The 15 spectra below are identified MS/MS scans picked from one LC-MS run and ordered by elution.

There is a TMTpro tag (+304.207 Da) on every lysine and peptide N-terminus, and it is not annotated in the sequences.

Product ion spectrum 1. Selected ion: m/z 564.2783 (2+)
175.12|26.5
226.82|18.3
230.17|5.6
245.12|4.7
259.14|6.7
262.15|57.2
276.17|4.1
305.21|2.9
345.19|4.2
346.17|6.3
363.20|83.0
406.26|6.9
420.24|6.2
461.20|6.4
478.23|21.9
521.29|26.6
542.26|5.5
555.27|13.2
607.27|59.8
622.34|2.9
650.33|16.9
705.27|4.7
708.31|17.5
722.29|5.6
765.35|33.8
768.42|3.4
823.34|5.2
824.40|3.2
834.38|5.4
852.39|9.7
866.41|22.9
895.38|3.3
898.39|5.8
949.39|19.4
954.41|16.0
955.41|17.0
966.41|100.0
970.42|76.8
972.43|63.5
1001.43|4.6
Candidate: TDEDSTR - 99%
Molecular formula: C38[13C]7H75N11[15N]2O20 | Matched intensity: 44% | Neutral mass: 1126.542 Da
Peaks accounted for:
175.12|26.5 y1
226.82|18.3 ?
230.17|5.6 ?
245.12|4.7 ?
259.14|6.7 y2-NH3
262.15|57.2 ?
276.17|4.1 y2
305.21|2.9 intact tag
345.19|4.2 y3-H2O
346.17|6.3 y3-NH3
363.20|83.0 y3
406.26|6.9 b1
420.24|6.2 ?
461.20|6.4 y4-NH3
478.23|21.9 y4
521.29|26.6 b2
542.26|5.5 ?
555.27|13.2 precursor-H2O++
607.27|59.8 y5
622.34|2.9 a3
650.33|16.9 b3
705.27|4.7 y6-NH3
708.31|17.5 ?
722.29|5.6 y6
765.35|33.8 b4
768.42|3.4 ?
823.34|5.2 ?
824.40|3.2 a5
834.38|5.4 b5-H2O
852.39|9.7 b5
866.41|22.9 ?
895.38|3.3 ?
898.39|5.8 ?
949.39|19.4 ?
954.41|16.0 ?
955.41|17.0 ?
966.41|100.0 ?
970.42|76.8 ?
972.43|63.5 ?
1001.43|4.6 ?

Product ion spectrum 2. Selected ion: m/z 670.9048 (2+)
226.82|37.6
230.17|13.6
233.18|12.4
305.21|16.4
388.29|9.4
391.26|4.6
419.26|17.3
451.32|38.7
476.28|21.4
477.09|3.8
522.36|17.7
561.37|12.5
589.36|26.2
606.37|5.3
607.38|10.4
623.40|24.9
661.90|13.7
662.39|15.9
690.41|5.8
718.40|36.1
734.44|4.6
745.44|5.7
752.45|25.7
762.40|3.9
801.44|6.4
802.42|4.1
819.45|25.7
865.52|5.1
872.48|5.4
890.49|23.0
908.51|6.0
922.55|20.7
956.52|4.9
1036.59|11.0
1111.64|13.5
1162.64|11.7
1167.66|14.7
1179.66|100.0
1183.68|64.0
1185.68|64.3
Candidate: NGIETAK - 99%
Molecular formula: C46[13C]14H103N11[15N]4O18 | Matched intensity: 49% | Neutral mass: 1339.795 Da
Peaks accounted for:
226.82|37.6 ?
230.17|13.6 ?
233.18|12.4 ?
305.21|16.4 intact tag
388.29|9.4 ?
391.26|4.6 a1
419.26|17.3 b1
451.32|38.7 y1
476.28|21.4 b2
477.09|3.8 ?
522.36|17.7 y2
561.37|12.5 a3
589.36|26.2 b3
606.37|5.3 y3-NH3
607.38|10.4 ?
623.40|24.9 y3
661.90|13.7 precursor-H2O++
662.39|15.9 precursor-NH3++
690.41|5.8 a4
718.40|36.1 b4
734.44|4.6 y4-H2O
745.44|5.7 ?
752.45|25.7 y4
762.40|3.9 ?
801.44|6.4 b5-H2O
802.42|4.1 b5-NH3
819.45|25.7 b5
865.52|5.1 y5
872.48|5.4 b6-H2O
890.49|23.0 b6
908.51|6.0 ?
922.55|20.7 y6
956.52|4.9 ?
1036.59|11.0 ?
1111.64|13.5 ?
1162.64|11.7 ?
1167.66|14.7 ?
1179.66|100.0 ?
1183.68|64.0 ?
1185.68|64.3 ?

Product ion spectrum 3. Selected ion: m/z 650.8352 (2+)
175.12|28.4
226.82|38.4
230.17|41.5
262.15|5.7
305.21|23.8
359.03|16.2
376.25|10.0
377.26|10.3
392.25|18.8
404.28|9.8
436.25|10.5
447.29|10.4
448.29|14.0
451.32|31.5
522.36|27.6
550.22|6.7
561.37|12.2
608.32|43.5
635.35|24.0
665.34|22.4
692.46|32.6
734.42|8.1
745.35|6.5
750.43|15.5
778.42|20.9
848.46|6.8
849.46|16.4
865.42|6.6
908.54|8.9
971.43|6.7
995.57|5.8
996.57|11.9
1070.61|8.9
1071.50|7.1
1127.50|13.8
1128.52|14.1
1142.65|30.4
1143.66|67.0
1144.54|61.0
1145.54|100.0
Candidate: MAQVNYDR - 90%
Molecular formula: C49[13C]7H90N14[15N]2O17S | Matched intensity: 13% | Neutral mass: 1299.656 Da
Peaks accounted for:
175.12|28.4 y1
226.82|38.4 ?
230.17|41.5 ?
262.15|5.7 ?
305.21|23.8 intact tag
359.03|16.2 ?
376.25|10.0 ?
377.26|10.3 ?
392.25|18.8 ?
404.28|9.8 ?
436.25|10.5 b1
447.29|10.4 ?
448.29|14.0 ?
451.32|31.5 ?
522.36|27.6 ?
550.22|6.7 y4-NH3
561.37|12.2 ?
608.32|43.5 ?
635.35|24.0 b3
665.34|22.4 ?
692.46|32.6 ?
734.42|8.1 b4
745.35|6.5 ?
750.43|15.5 ?
778.42|20.9 ?
848.46|6.8 b5
849.46|16.4 ?
865.42|6.6 y7
908.54|8.9 ?
971.43|6.7 ?
995.57|5.8 ?
996.57|11.9 ?
1070.61|8.9 ?
1071.50|7.1 ?
1127.50|13.8 ?
1128.52|14.1 ?
1142.65|30.4 ?
1143.66|67.0 ?
1144.54|61.0 ?
1145.54|100.0 ?
Another precursor seems to contribute: STDGIAK, 2+, precursor 650.39. Ions: y1 451.32, y2 522.36, b3 608.32, b4 665.34, y4 692.46, b5 778.42, b6 849.46, y6 908.54

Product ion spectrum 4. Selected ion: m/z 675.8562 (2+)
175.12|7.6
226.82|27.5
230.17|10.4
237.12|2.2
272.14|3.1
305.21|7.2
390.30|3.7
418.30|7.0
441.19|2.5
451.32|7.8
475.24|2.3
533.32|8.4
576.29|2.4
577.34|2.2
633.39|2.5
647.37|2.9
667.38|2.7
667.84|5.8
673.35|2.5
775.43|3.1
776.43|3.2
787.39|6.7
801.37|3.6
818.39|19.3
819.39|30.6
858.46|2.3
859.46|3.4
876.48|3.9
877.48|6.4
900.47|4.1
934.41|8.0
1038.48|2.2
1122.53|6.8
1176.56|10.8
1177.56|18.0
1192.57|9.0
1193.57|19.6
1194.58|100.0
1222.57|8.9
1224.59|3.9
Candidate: IDNQTWNR - 99%
Molecular formula: C52[13C]7H92N16[15N]2O18 | Matched intensity: 21% | Neutral mass: 1349.698 Da
Peaks accounted for:
175.12|7.6 y1
226.82|27.5 ?
230.17|10.4 ?
237.12|2.2 ?
272.14|3.1 y2-NH3
305.21|7.2 intact tag
390.30|3.7 a1
418.30|7.0 b1
441.19|2.5 ?
451.32|7.8 ?
475.24|2.3 y3
533.32|8.4 b2
576.29|2.4 y4
577.34|2.2 ?
633.39|2.5 ?
647.37|2.9 b3
667.38|2.7 ?
667.84|5.8 ?
673.35|2.5 ?
775.43|3.1 b4
776.43|3.2 ?
787.39|6.7 ?
801.37|3.6 y6-NH3
818.39|19.3 y6
819.39|30.6 ?
858.46|2.3 b5-H2O
859.46|3.4 b5-NH3
876.48|3.9 b5
877.48|6.4 ?
900.47|4.1 ?
934.41|8.0 ?
1038.48|2.2 ?
1122.53|6.8 ?
1176.56|10.8 ?
1177.56|18.0 ?
1192.57|9.0 ?
1193.57|19.6 ?
1194.58|100.0 ?
1222.57|8.9 ?
1224.59|3.9 ?

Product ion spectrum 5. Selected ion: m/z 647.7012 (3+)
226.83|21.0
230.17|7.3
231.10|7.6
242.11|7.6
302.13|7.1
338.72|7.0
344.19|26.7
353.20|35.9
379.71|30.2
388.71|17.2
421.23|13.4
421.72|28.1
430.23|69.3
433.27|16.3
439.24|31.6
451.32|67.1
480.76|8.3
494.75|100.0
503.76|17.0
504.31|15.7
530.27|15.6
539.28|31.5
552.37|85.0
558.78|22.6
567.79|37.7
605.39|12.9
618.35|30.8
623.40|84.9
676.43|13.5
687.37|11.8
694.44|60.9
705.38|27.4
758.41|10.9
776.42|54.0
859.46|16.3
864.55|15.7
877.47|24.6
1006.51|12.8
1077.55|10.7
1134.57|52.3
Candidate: QANSATEAGLAATK - 99%
Molecular formula: C70[13C]14H143N19[15N]4O28 | Matched intensity: 55% | Neutral mass: 1940.082 Da
Peaks accounted for:
226.83|21.0 ?
230.17|7.3 ?
231.10|7.6 TE internal
242.11|7.6 ?
302.13|7.1 ATE internal
338.72|7.0 y4-H2O++
344.19|26.7 ?
353.20|35.9 ?
379.71|30.2 ?
388.71|17.2 ?
421.23|13.4 ?
421.72|28.1 ?
430.23|69.3 ?
433.27|16.3 b1
439.24|31.6 ?
451.32|67.1 y1
480.76|8.3 ?
494.75|100.0 ?
503.76|17.0 ?
504.31|15.7 b2
530.27|15.6 ?
539.28|31.5 ?
552.37|85.0 y2
558.78|22.6 ?
567.79|37.7 ?
605.39|12.9 y3-H2O
618.35|30.8 b3
623.40|84.9 y3
676.43|13.5 y4-H2O
687.37|11.8 b4-H2O
694.44|60.9 y4
705.38|27.4 b4
758.41|10.9 b5-H2O
776.42|54.0 b5
859.46|16.3 b6-H2O
864.55|15.7 y6
877.47|24.6 b6
1006.51|12.8 b7
1077.55|10.7 b8
1134.57|52.3 b9

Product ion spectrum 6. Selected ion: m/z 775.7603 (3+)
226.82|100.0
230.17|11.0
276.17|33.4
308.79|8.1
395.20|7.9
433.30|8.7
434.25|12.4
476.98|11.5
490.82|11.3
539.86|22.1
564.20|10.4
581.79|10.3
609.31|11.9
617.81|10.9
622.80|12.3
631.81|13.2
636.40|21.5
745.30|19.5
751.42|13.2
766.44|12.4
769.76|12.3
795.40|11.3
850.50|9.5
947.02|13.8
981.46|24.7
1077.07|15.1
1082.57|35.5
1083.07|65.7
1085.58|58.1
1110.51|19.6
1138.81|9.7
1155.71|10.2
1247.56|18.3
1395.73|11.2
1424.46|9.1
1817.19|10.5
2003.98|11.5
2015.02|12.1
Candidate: ELKVHEGELYNETR - 90%
Molecular formula: C90[13C]14H167N23[15N]4O32 | Matched intensity: 21% | Neutral mass: 2324.259 Da
Peaks accounted for:
226.82|100.0 ?
230.17|11.0 ?
276.17|33.4 y2
308.79|8.1 ?
395.20|7.9 ?
433.30|8.7 ?
434.25|12.4 b1
476.98|11.5 ?
490.82|11.3 ?
539.86|22.1 b4++
564.20|10.4 ?
581.79|10.3 ?
609.31|11.9 ?
617.81|10.9 ?
622.80|12.3 ?
631.81|13.2 ?
636.40|21.5 ?
745.30|19.5 ?
751.42|13.2 ?
766.44|12.4 ?
769.76|12.3 precursor-H2O+++
795.40|11.3 y6
850.50|9.5 ?
947.02|13.8 ?
981.46|24.7 y8
1077.07|15.1 ?
1082.57|35.5 ?
1083.07|65.7 ?
1085.58|58.1 ?
1110.51|19.6 y9
1138.81|9.7 ?
1155.71|10.2 ?
1247.56|18.3 y10
1395.73|11.2 ?
1424.46|9.1 ?
1817.19|10.5 ?
2003.98|11.5 ?
2015.02|12.1 ?

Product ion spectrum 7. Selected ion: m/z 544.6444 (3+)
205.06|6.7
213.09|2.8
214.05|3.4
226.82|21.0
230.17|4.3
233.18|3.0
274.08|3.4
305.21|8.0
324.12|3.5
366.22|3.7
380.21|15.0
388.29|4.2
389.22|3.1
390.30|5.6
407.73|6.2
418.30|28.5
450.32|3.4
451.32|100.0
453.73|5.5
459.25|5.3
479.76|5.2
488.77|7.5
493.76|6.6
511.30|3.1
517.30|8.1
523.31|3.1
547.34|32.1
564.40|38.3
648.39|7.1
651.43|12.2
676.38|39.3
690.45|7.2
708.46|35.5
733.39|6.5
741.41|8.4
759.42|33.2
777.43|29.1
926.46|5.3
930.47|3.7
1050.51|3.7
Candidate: IEETM[Oxidation]GSIK - 99%
Molecular formula: C58[13C]14H124N12[15N]4O23S | Matched intensity: 73% | Neutral mass: 1630.911 Da
Peaks accounted for:
205.06|6.7 M[Oxidation]G internal
213.09|2.8 ?
214.05|3.4 ?
226.82|21.0 ?
230.17|4.3 ?
233.18|3.0 ?
274.08|3.4 ?
305.21|8.0 intact tag
324.12|3.5 ?
366.22|3.7 ?
380.21|15.0 ?
388.29|4.2 ?
389.22|3.1 ?
390.30|5.6 a1
407.73|6.2 ?
418.30|28.5 b1
450.32|3.4 ?
451.32|100.0 y1
453.73|5.5 ?
459.25|5.3 ?
479.76|5.2 ?
488.77|7.5 ?
493.76|6.6 ?
511.30|3.1 ?
517.30|8.1 ?
523.31|3.1 precursor-CH4SO+++
547.34|32.1 b2
564.40|38.3 y2
648.39|7.1 a3
651.43|12.2 y3
676.38|39.3 b3
690.45|7.2 y4-H2O
708.46|35.5 y4
733.39|6.5 ?
741.41|8.4 ?
759.42|33.2 b4-H2O
777.43|29.1 b4
926.46|5.3 ?
930.47|3.7 ?
1050.51|3.7 b7-H2O

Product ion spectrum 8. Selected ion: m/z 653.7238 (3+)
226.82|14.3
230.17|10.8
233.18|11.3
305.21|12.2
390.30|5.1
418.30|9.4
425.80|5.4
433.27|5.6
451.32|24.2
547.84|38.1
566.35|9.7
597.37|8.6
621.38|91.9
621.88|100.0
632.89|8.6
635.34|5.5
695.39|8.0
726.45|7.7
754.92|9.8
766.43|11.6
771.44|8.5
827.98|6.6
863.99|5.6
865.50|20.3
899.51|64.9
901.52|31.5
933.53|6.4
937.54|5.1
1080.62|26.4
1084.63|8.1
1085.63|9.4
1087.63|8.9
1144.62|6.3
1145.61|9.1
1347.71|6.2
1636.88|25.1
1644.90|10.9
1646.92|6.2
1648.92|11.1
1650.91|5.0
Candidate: IKEDVAEDK - 99%
Molecular formula: C68[13C]21H150N14[15N]6O27 | Matched intensity: 26% | Neutral mass: 1958.150 Da
Peaks accounted for:
226.82|14.3 ?
230.17|10.8 ?
233.18|11.3 ?
305.21|12.2 intact tag
390.30|5.1 a1
418.30|9.4 b1
425.80|5.4 b2++
433.27|5.6 ?
451.32|24.2 y1
547.84|38.1 b4++
566.35|9.7 y2
597.37|8.6 b5++
621.38|91.9 ?
621.88|100.0 ?
632.89|8.6 b6++
635.34|5.5 ?
695.39|8.0 y3
726.45|7.7 ?
754.92|9.8 b8++
766.43|11.6 y4
771.44|8.5 y8++
827.98|6.6 ?
863.99|5.6 ?
865.50|20.3 y5
899.51|64.9 ?
901.52|31.5 ?
933.53|6.4 ?
937.54|5.1 ?
1080.62|26.4 ?
1084.63|8.1 ?
1085.63|9.4 ?
1087.63|8.9 ?
1144.62|6.3 ?
1145.61|9.1 ?
1347.71|6.2 ?
1636.88|25.1 ?
1644.90|10.9 ?
1646.92|6.2 ?
1648.92|11.1 ?
1650.91|5.0 ?

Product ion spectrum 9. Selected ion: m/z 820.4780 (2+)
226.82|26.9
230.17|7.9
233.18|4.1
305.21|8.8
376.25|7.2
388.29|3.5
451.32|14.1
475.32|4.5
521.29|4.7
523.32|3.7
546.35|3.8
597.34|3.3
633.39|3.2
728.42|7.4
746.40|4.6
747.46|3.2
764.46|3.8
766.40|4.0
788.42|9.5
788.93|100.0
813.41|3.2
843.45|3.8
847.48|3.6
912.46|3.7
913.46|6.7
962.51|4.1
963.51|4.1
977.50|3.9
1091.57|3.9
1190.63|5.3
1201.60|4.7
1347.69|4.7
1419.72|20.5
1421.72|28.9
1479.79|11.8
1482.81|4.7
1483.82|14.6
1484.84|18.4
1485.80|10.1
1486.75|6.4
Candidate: SELLEANQK - 90%
Molecular formula: C59[13C]14H124N14[15N]4O23 | Matched intensity: 9% | Neutral mass: 1638.941 Da
Peaks accounted for:
226.82|26.9 ?
230.17|7.9 ?
233.18|4.1 ?
305.21|8.8 intact tag
376.25|7.2 ?
388.29|3.5 ?
451.32|14.1 y1
475.32|4.5 ?
521.29|4.7 b2
523.32|3.7 ?
546.35|3.8 ?
597.34|3.3 ?
633.39|3.2 ?
728.42|7.4 ?
746.40|4.6 ?
747.46|3.2 b4
764.46|3.8 y4
766.40|4.0 ?
788.42|9.5 ?
788.93|100.0 ?
813.41|3.2 ?
843.45|3.8 ?
847.48|3.6 ?
912.46|3.7 ?
913.46|6.7 ?
962.51|4.1 ?
963.51|4.1 ?
977.50|3.9 ?
1091.57|3.9 ?
1190.63|5.3 ?
1201.60|4.7 ?
1347.69|4.7 ?
1419.72|20.5 ?
1421.72|28.9 ?
1479.79|11.8 ?
1482.81|4.7 ?
1483.82|14.6 ?
1484.84|18.4 ?
1485.80|10.1 ?
1486.75|6.4 ?

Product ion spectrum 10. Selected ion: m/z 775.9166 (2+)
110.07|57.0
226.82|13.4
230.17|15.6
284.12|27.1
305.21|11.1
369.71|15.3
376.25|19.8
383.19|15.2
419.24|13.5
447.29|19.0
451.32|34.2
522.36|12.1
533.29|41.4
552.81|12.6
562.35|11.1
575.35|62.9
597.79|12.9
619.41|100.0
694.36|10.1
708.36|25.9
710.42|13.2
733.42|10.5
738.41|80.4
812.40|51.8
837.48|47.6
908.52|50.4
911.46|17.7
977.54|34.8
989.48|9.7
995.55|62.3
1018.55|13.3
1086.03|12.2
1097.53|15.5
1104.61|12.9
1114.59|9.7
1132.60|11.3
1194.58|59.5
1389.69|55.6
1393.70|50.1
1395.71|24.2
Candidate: SAVGNIGDMQVR - 90%
Molecular formula: C58[13C]7H112N18[15N]2O21S | Matched intensity: 8% | Neutral mass: 1549.819 Da
Peaks accounted for:
110.07|57.0 ?
226.82|13.4 ?
230.17|15.6 ?
284.12|27.1 ?
305.21|11.1 intact tag
369.71|15.3 ?
376.25|19.8 ?
383.19|15.2 ?
419.24|13.5 ?
447.29|19.0 ?
451.32|34.2 ?
522.36|12.1 ?
533.29|41.4 y4
552.81|12.6 ?
562.35|11.1 b3
575.35|62.9 ?
597.79|12.9 ?
619.41|100.0 ?
694.36|10.1 ?
708.36|25.9 ?
710.42|13.2 ?
733.42|10.5 b5
738.41|80.4 ?
812.40|51.8 ?
837.48|47.6 ?
908.52|50.4 ?
911.46|17.7 ?
977.54|34.8 ?
989.48|9.7 y9
995.55|62.3 ?
1018.55|13.3 b8
1086.03|12.2 ?
1097.53|15.5 ?
1104.61|12.9 ?
1114.59|9.7 ?
1132.60|11.3 ?
1194.58|59.5 ?
1389.69|55.6 ?
1393.70|50.1 ?
1395.71|24.2 ?

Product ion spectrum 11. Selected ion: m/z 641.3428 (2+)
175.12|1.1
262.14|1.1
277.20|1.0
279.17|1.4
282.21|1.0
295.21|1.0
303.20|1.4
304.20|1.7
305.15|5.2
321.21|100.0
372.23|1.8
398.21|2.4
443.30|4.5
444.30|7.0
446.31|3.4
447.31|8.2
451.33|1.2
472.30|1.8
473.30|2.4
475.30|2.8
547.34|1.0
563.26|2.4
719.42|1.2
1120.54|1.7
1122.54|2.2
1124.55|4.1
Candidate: SLVDMAADR - 90%
Molecular formula: C47[13C]7H93N13[15N]2O18S | Matched intensity: 3% | Neutral mass: 1280.671 Da
Peaks accounted for:
175.12|1.1 y1
262.14|1.1 ?
277.20|1.0 ?
279.17|1.4 ?
282.21|1.0 ?
295.21|1.0 ?
303.20|1.4 ?
304.20|1.7 ?
305.15|5.2 ?
321.21|100.0 ?
372.23|1.8 ?
398.21|2.4 ?
443.30|4.5 ?
444.30|7.0 ?
446.31|3.4 ?
447.31|8.2 ?
451.33|1.2 ?
472.30|1.8 ?
473.30|2.4 ?
475.30|2.8 ?
547.34|1.0 ?
563.26|2.4 y5
719.42|1.2 b4
1120.54|1.7 ?
1122.54|2.2 ?
1124.55|4.1 ?

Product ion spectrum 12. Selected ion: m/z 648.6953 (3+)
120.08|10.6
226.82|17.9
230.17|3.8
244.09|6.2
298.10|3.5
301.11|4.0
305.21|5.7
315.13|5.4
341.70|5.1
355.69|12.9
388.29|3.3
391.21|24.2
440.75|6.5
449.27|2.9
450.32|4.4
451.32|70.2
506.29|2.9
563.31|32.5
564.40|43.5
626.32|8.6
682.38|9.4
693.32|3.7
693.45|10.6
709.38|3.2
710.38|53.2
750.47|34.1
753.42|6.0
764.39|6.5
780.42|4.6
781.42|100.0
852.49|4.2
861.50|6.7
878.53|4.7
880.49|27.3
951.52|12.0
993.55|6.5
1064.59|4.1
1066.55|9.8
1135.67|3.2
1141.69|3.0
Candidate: SGGGFAVADQGEIK - 99%
Molecular formula: C73[13C]14H140N18[15N]4O27 | Matched intensity: 81% | Neutral mass: 1943.064 Da
Peaks accounted for:
120.08|10.6 F immonium
226.82|17.9 ?
230.17|3.8 ?
244.09|6.2 DQ internal
298.10|3.5 ?
301.11|4.0 DQG internal
305.21|5.7 intact tag
315.13|5.4 ADQ internal
341.70|5.1 ?
355.69|12.9 ?
388.29|3.3 ?
391.21|24.2 ?
440.75|6.5 ?
449.27|2.9 b2
450.32|4.4 ?
451.32|70.2 y1
506.29|2.9 b3
563.31|32.5 b4
564.40|43.5 y2
626.32|8.6 ?
682.38|9.4 y10-H2O++
693.32|3.7 ?
693.45|10.6 y3
709.38|3.2 ?
710.38|53.2 b5
750.47|34.1 y4
753.42|6.0 a6
764.39|6.5 ?
780.42|4.6 ?
781.42|100.0 b6
852.49|4.2 a7
861.50|6.7 y5-NH3
878.53|4.7 y5
880.49|27.3 b7
951.52|12.0 b8
993.55|6.5 y6
1064.59|4.1 y7
1066.55|9.8 b9
1135.67|3.2 ?
1141.69|3.0 ?

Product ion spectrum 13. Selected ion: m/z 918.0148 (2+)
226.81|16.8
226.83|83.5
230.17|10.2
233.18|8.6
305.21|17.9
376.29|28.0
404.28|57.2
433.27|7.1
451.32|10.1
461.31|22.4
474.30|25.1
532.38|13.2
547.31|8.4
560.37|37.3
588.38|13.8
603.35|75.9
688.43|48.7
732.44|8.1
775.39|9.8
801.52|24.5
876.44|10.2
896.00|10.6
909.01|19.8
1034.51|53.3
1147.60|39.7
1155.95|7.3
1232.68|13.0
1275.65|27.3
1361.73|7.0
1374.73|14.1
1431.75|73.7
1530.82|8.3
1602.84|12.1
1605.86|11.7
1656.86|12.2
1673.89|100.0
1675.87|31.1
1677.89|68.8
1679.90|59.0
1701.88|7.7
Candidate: VGVQIGTTGDEVVTR - 99%
Molecular formula: C72[13C]7H136N20[15N]2O27 | Matched intensity: 56% | Neutral mass: 1834.015 Da
Peaks accounted for:
226.81|16.8 ?
226.83|83.5 ?
230.17|10.2 ?
233.18|8.6 ?
305.21|17.9 intact tag
376.29|28.0 a1
404.28|57.2 b1
433.27|7.1 ?
451.32|10.1 ?
461.31|22.4 b2
474.30|25.1 y4
532.38|13.2 a3
547.31|8.4 ?
560.37|37.3 b3
588.38|13.8 ?
603.35|75.9 y5
688.43|48.7 b4
732.44|8.1 ?
775.39|9.8 y7
801.52|24.5 b5
876.44|10.2 y8
896.00|10.6 ?
909.01|19.8 precursor-H2O++
1034.51|53.3 y10
1147.60|39.7 y11
1155.95|7.3 ?
1232.68|13.0 b10
1275.65|27.3 y12
1361.73|7.0 b11
1374.73|14.1 y13
1431.75|73.7 y14
1530.82|8.3 ?
1602.84|12.1 ?
1605.86|11.7 ?
1656.86|12.2 ?
1673.89|100.0 ?
1675.87|31.1 ?
1677.89|68.8 ?
1679.90|59.0 ?
1701.88|7.7 ?

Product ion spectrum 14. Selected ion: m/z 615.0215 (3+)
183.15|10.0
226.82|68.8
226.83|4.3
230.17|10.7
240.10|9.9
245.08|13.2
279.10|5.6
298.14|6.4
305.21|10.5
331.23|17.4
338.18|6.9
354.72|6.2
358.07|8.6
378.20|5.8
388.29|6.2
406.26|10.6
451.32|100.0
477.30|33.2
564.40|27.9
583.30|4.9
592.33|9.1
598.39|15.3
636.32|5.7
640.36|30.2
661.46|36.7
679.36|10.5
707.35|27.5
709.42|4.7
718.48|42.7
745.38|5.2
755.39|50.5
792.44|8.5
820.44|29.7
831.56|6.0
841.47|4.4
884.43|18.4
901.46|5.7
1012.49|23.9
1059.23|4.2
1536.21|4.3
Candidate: TAYDEQLGPIK - 99%
Molecular formula: C71[13C]14H137N15[15N]4O25 | Matched intensity: 60% | Neutral mass: 1842.043 Da
Peaks accounted for:
183.15|10.0 ?
226.82|68.8 ?
226.83|4.3 ?
230.17|10.7 ?
240.10|9.9 ?
245.08|13.2 DE internal
279.10|5.6 YD internal
298.14|6.4 ?
305.21|10.5 intact tag
331.23|17.4 y3++
338.18|6.9 ?
354.72|6.2 ?
358.07|8.6 ?
378.20|5.8 ?
388.29|6.2 ?
406.26|10.6 b1
451.32|100.0 y1
477.30|33.2 b2
564.40|27.9 y2
583.30|4.9 ?
592.33|9.1 ?
598.39|15.3 ?
636.32|5.7 ?
640.36|30.2 b3
661.46|36.7 y3
679.36|10.5 ?
707.35|27.5 ?
709.42|4.7 ?
718.48|42.7 y4
745.38|5.2 ?
755.39|50.5 b4
792.44|8.5 ?
820.44|29.7 ?
831.56|6.0 y5
841.47|4.4 ?
884.43|18.4 b5
901.46|5.7 ?
1012.49|23.9 b6
1059.23|4.2 ?
1536.21|4.3 ?

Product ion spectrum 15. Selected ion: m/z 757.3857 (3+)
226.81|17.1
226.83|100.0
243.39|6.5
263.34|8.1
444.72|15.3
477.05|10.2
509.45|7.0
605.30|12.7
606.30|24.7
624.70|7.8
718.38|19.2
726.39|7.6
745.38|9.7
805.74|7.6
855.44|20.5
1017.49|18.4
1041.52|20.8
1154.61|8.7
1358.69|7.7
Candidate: GEDPNAEVLWHIGNTASR - 90%
Molecular formula: C92[13C]7H153N27[15N]2O32 | Matched intensity: 38% | Neutral mass: 2269.135 Da
Peaks accounted for:
226.81|17.1 ?
226.83|100.0 ?
243.39|6.5 ?
263.34|8.1 ?
444.72|15.3 ?
477.05|10.2 ?
509.45|7.0 ?
605.30|12.7 y6
606.30|24.7 b3
624.70|7.8 ?
718.38|19.2 y7
726.39|7.6 ?
745.38|9.7 ?
805.74|7.6 ?
855.44|20.5 y8
1017.49|18.4 b7
1041.52|20.8 y9
1154.61|8.7 y10
1358.69|7.7 ?

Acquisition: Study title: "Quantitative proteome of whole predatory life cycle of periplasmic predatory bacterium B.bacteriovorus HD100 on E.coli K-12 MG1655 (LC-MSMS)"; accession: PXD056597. This sample is of Bdellovibrio bacteriovorus HD100 origin. Experimental condition: strain: HD100 and K-12 MG1655; material: cell pellet; genotype: wild type; medium: Ca/HEPES buffer. Digestion: trypsin. What were the spectra measured on? Orbitrap Fusion Lumos.